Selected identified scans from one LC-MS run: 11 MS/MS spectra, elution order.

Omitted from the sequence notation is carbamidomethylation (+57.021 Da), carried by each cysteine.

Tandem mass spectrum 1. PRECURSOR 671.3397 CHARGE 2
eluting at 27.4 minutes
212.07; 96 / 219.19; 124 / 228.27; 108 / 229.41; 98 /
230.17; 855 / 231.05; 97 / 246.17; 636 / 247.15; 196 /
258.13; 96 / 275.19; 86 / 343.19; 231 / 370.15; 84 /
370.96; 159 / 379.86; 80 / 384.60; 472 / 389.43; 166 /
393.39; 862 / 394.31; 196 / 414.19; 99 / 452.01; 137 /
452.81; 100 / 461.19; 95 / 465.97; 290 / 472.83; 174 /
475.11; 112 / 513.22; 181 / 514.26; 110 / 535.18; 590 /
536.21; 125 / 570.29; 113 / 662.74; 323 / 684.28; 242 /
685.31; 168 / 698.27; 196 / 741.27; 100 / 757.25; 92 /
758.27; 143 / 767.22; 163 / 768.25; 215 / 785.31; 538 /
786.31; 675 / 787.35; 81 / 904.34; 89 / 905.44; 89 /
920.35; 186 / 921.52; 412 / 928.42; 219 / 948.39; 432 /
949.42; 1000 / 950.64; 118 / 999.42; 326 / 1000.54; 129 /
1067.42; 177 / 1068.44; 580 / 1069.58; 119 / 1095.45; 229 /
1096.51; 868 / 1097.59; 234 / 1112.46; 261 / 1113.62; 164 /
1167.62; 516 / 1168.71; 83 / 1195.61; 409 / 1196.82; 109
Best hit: TQIATEYPYQK
Match confidence: 0.99
PTMs: none
Share of listed intensity explained: 29%
Cleavages seen: 8 of 10
Fragment assignments:
  275.19 y2
  535.18 y4
  698.27 y5
  928.42 y7
  999.42 y8
  1112.46 y9
  230.17 b2
  343.19 b3
  414.19 b4
  904.34 b8
  1067.42 b9
  1195.61 b10
  258.13 y2-NH3
  1095.45 y9-NH3
  212.07 b2-H2O
  662.74 prec-H2O(2+)
  536.21 y4 iso1
  1000.54 y8 iso1
  1113.62 y9 iso1

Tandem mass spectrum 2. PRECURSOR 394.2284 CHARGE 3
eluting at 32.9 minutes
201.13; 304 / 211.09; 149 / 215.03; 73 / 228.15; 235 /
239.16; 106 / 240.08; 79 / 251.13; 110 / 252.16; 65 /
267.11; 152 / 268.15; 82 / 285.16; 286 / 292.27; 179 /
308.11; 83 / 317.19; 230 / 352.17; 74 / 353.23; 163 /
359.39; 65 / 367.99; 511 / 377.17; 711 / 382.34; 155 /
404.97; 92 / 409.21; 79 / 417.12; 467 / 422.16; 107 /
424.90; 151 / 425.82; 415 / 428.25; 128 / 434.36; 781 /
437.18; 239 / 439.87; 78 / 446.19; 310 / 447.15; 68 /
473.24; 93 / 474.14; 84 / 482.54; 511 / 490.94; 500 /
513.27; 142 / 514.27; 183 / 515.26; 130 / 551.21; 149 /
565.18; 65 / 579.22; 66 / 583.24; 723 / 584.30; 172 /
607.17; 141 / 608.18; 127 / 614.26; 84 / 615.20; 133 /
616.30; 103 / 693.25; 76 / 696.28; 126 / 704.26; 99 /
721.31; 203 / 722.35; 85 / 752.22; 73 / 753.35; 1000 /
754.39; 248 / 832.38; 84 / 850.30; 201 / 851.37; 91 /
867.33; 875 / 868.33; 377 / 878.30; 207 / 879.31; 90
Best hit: SIINGLHEGLK
Match confidence: 0.99
PTMs: none
Share of listed intensity explained: 52%
Cleavages seen: 7 of 10
Fragment assignments:
  317.19 y3
  446.19 y4
  583.24 y5
  292.27 y5(2+)
  696.28 y6
  753.35 y7
  377.17 y7(2+)
  867.33 y8
  434.36 y8(2+)
  490.94 y9(2+)
  201.13 b2
  367.99 b7(2+)
  565.18 y5-H2O
  428.25 b4 or y4-H2O
  447.15 y4 iso1
  584.30 y5 iso1
  754.39 y7 iso1
  868.33 y8 iso1

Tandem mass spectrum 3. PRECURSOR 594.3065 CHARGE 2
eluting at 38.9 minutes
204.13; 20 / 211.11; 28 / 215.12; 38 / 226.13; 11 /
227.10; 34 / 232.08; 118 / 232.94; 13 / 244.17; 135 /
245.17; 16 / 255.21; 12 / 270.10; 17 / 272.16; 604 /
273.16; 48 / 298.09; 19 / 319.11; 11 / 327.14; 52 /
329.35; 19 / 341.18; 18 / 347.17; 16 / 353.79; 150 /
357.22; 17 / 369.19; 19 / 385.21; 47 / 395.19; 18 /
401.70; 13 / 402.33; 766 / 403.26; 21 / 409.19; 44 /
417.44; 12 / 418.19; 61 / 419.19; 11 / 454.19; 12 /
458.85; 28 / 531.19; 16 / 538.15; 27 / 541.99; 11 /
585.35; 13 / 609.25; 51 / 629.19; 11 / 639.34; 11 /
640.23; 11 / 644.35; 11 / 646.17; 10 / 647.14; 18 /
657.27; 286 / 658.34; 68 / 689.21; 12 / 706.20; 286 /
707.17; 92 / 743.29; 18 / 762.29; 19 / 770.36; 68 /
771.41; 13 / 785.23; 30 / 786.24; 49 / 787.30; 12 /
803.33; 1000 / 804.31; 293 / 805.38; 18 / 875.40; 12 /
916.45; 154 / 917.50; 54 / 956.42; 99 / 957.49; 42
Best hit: DGVLPPAEFSR
Match confidence: 0.99
PTMs: none
Share of listed intensity explained: 71%
Cleavages seen: 6 of 10
Fragment assignments:
  409.19 y3
  538.15 y4
  609.25 y5
  706.20 y6
  353.79 y6(2+)
  803.33 y7
  402.33 y7(2+)
  916.45 y8
  458.85 y8(2+)
  272.16 b3
  385.21 b4
  244.17 a3 or y2-H2O
  707.17 y6 iso1
  804.31 y7 iso1
  917.50 y8 iso1

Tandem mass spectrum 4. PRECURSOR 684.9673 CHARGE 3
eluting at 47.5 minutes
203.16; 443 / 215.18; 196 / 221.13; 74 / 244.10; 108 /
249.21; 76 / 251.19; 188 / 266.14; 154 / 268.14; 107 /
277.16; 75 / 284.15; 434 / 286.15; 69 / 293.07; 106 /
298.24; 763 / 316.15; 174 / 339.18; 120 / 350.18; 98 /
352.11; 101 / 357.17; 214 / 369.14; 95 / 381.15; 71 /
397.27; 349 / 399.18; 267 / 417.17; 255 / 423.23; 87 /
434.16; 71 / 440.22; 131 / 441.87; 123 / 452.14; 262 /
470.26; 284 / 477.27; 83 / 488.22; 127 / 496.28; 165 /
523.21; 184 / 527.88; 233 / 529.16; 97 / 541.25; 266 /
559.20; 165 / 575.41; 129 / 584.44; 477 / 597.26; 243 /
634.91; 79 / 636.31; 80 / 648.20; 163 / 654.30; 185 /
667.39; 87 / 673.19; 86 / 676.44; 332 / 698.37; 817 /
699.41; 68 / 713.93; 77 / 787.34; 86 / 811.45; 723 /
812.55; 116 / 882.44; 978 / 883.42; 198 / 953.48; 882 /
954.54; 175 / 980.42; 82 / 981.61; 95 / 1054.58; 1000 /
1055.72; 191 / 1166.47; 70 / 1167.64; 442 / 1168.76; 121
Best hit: MGYEFMGADASGYHLFEK
Match confidence: 0.90
PTMs: none
Share of listed intensity explained: 5%
Cleavages seen: 7 of 17
Fragment assignments:
  423.23 y3
  673.19 y5
  980.42 y8
  1166.47 y10
  648.20 y12(2+)
  787.34 y14(2+)
  352.11 b3

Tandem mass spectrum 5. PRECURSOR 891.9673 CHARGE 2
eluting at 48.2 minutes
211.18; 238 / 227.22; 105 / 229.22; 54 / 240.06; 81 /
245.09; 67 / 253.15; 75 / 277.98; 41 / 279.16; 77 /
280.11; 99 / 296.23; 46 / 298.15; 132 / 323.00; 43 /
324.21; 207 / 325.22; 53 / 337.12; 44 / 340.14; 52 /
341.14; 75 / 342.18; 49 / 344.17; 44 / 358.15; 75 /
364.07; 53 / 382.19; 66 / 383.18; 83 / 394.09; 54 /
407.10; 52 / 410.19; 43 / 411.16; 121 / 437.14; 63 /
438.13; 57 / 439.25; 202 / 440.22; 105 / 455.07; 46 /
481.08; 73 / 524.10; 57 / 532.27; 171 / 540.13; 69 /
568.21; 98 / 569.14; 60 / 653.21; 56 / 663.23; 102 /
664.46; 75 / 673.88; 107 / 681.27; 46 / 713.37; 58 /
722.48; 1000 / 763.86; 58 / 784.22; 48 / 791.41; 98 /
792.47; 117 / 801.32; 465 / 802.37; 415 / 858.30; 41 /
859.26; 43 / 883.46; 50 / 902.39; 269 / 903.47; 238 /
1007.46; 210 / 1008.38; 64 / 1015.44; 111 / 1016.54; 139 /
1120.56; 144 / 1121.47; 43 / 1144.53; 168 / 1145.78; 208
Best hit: LSPLLDELTPASANGER
Match confidence: 0.90
PTMs: none
Share of listed intensity explained: 21%
Cleavages seen: 6 of 16
Fragment assignments:
  801.32 y8
  902.39 y9
  1015.44 y10
  1144.53 y11
  298.15 b3
  411.16 b4
  344.17 y3-NH3
  784.22 y8-NH3
  280.11 b3-H2O
  383.18 a4

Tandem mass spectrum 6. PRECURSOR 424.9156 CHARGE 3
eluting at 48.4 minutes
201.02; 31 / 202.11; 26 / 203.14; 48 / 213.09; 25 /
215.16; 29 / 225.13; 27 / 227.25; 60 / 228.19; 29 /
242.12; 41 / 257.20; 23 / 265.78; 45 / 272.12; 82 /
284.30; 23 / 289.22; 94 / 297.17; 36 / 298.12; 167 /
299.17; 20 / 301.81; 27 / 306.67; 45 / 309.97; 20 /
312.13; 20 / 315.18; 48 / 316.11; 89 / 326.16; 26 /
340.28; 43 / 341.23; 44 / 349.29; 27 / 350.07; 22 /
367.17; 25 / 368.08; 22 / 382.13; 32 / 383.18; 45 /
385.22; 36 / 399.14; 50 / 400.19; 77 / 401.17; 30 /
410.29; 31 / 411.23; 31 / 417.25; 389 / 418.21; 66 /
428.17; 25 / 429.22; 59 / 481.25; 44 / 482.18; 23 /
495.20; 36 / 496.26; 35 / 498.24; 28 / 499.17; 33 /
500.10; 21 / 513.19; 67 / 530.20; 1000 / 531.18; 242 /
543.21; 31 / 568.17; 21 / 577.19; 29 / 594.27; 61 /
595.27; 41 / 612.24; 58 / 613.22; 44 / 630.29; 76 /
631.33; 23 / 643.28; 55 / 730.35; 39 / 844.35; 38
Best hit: TTLLNSILQNR
Match confidence: 0.99
PTMs: none
Share of listed intensity explained: 60%
Cleavages seen: 8 of 10
Fragment assignments:
  289.22 y2
  417.25 y3
  530.20 y4
  643.28 y5
  730.35 y6
  844.35 y7
  203.14 b2
  316.11 b3
  429.22 b4
  543.21 b5
  630.29 b6
  298.12 b3-H2O
  272.12 b5(2+) or y2-NH3
  418.21 y3 iso1
  531.18 y4 iso1
  631.33 b6 iso1

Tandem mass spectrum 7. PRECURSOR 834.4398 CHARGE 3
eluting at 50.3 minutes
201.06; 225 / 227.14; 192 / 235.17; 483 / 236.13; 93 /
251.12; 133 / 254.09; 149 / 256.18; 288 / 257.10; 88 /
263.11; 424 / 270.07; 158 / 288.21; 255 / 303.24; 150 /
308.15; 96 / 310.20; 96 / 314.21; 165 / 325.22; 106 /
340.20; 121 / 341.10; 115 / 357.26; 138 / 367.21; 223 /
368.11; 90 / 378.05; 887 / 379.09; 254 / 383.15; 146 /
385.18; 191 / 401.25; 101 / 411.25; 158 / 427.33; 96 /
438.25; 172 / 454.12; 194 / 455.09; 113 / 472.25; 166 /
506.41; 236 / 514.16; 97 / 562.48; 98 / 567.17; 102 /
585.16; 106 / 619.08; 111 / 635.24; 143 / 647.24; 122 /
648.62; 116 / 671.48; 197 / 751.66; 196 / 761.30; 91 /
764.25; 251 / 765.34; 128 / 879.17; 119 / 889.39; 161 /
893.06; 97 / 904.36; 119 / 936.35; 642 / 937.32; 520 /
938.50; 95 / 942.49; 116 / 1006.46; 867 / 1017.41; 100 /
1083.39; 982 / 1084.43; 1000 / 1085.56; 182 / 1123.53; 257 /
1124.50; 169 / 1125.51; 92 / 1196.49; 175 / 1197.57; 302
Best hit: DFDLPELAVHLQPHGAVMIDRK
Match confidence: 0.90
PTMs: none
Share of listed intensity explained: 30%
Cleavages seen: 9 of 21
Fragment assignments:
  303.24 y2
  761.30 y6
  889.39 y8
  1123.53 y10
  562.48 y10(2+)
  751.66 y13(2+)
  893.06 y16(2+)
  1006.46 y18(2+)
  263.11 b2
  378.05 b3
  401.25 y3-NH3
  235.17 a2
  379.09 b3 iso1
  1124.50 y10 iso1

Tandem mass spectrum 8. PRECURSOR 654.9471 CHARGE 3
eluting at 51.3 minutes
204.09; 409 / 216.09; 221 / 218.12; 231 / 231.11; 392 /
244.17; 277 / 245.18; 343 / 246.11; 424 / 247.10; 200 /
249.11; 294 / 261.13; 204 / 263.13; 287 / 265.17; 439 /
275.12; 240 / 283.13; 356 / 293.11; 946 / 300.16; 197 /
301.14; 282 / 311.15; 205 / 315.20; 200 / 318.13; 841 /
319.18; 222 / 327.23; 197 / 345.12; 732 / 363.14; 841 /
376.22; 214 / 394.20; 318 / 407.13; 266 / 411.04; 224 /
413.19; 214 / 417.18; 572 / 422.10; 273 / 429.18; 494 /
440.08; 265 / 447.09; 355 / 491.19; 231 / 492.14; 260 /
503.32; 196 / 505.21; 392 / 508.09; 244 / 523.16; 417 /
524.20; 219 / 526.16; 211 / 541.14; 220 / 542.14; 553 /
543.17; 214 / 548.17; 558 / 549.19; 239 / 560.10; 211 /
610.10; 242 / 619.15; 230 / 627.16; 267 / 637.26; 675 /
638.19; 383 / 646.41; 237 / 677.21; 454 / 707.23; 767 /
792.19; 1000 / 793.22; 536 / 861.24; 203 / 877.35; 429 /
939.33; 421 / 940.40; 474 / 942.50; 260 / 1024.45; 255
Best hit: NMNSIADDYFDEMVNGK
Match confidence: 0.99
PTMs: none
Share of listed intensity explained: 33%
Cleavages seen: 11 of 16
Fragment assignments:
  204.09 y2
  318.13 y3
  417.18 y4
  548.17 y5
  677.21 y6
  792.19 y7
  939.33 y8
  246.11 b2
  447.09 b4
  560.10 b5
  861.24 b8
  1024.45 b9
  542.14 b5-H2O
  422.10 b8-H2O(2+)
  218.12 a2
  549.19 y5 iso1
  793.22 y7 iso1

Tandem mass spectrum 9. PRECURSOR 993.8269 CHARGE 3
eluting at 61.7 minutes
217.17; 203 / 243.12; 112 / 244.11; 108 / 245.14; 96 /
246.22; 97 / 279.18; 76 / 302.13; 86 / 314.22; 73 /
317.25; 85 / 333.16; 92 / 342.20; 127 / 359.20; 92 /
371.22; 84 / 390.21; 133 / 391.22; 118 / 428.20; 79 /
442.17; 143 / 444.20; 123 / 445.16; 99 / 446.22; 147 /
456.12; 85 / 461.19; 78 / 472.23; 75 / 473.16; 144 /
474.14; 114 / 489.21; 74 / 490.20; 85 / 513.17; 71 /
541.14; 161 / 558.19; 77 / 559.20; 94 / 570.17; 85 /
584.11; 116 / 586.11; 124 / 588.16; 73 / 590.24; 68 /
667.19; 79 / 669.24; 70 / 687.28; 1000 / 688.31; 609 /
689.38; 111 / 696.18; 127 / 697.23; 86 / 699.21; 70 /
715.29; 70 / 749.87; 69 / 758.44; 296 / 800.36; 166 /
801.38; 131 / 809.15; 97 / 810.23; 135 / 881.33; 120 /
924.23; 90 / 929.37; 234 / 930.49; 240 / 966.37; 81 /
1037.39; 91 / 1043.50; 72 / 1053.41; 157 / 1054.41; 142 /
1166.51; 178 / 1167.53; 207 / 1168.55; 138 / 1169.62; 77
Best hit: DQSDLHIDELLADPFGGNIEIPGSEAVK
Match confidence: 0.99
PTMs: none
Share of listed intensity explained: 32%
Cleavages seen: 12 of 27
Fragment assignments:
  246.22 y2
  317.25 y3
  446.22 y4
  590.24 y6
  687.28 y7
  800.36 y8
  929.37 y9
  559.20 b5
  696.18 b6
  924.23 b8
  1053.41 b9
  1166.51 b10
  428.20 y4-H2O
  669.24 y7-H2O
  541.14 b5-H2O

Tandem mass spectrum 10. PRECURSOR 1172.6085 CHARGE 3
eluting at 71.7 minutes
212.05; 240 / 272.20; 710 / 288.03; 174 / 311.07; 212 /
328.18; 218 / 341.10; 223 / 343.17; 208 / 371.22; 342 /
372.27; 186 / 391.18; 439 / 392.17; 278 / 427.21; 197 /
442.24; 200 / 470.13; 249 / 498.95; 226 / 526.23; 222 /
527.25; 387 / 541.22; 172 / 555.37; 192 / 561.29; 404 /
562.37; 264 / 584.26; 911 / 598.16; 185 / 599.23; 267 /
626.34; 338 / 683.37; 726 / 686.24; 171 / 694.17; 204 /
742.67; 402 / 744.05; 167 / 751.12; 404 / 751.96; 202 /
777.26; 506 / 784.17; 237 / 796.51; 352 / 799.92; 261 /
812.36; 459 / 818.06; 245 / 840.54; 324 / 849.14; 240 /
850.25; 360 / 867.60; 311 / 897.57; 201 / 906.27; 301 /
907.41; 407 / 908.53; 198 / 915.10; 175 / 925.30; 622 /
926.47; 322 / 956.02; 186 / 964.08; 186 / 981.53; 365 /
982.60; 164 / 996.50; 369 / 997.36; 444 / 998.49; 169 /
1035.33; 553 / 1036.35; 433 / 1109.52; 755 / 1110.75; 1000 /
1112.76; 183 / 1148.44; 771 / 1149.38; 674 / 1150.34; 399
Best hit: VRTLENVLAIYNNPVMVVGDAVIEESEGITDR
Match confidence: 0.99
PTMs: none
Share of listed intensity explained: 40%
Cleavages seen: 14 of 31
Fragment assignments:
  391.18 y3
  561.29 y5
  777.26 y7
  906.27 y8
  1035.33 y9
  1148.44 y10
  470.13 b4
  599.23 b5
  812.36 b7
  925.30 b8
  996.50 b9
  498.95 b9(2+)
  1109.52 b10
  555.37 b10(2+)
  849.14 b15(2+)
  964.08 b17(2+)
  907.41 b8-H2O
  442.24 a4
  908.53 b8-H2O iso1
  926.47 b8 iso1
  1036.35 y9 iso1
  1149.38 y10 iso1

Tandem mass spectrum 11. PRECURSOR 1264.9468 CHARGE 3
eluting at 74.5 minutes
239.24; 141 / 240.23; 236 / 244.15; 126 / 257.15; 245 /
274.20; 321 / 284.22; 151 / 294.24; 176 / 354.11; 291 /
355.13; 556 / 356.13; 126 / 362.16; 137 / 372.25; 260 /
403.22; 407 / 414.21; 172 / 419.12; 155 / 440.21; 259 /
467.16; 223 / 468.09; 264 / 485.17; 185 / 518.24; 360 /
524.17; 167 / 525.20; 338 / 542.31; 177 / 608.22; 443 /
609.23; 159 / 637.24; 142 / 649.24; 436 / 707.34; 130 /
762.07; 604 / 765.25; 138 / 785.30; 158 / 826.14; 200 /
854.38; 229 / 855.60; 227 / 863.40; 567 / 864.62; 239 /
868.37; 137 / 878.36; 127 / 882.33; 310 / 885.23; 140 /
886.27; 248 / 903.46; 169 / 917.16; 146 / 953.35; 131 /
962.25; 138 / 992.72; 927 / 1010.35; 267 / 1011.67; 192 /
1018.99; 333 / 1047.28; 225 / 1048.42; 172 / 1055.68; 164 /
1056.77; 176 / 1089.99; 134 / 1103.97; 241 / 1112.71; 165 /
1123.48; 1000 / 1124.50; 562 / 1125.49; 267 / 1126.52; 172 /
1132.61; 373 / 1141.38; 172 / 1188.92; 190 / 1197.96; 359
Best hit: QQDLGPYTPSHTVDQLSEGGLGLYLMETLMDEVR
Match confidence: 0.99
PTMs: none
Share of listed intensity explained: 41%
Cleavages seen: 13 of 33
Fragment assignments:
  274.20 y2
  403.22 y3
  518.24 y4
  649.24 y5
  863.40 y7
  1123.48 y9
  257.15 b2
  372.25 b3
  485.17 b4
  542.31 b5
  903.46 b8
  1112.71 b21(2+)
  1197.96 b23(2+)
  354.11 b3-H2O
  355.13 b3-NH3
  525.20 b5-NH3
  785.30 b7-NH3 or y13(2+)
  1141.38 y31(3+) or b22(2+)
  356.13 b3-NH3 iso1
  1124.50 y9 iso1

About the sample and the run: Origin (species): Bacillus subtilis subsp. subtilis NCIB 3610 = ATCC 6051 = DSM 10. Experimental condition: strain: NCIB 3610; material: pellicle biofilm cells; time: 32 h. Peptides were produced with trypsin as the protease. MS/MS fragmentation: HCD. Expect fragment mass errors of up to 0.5 m/z.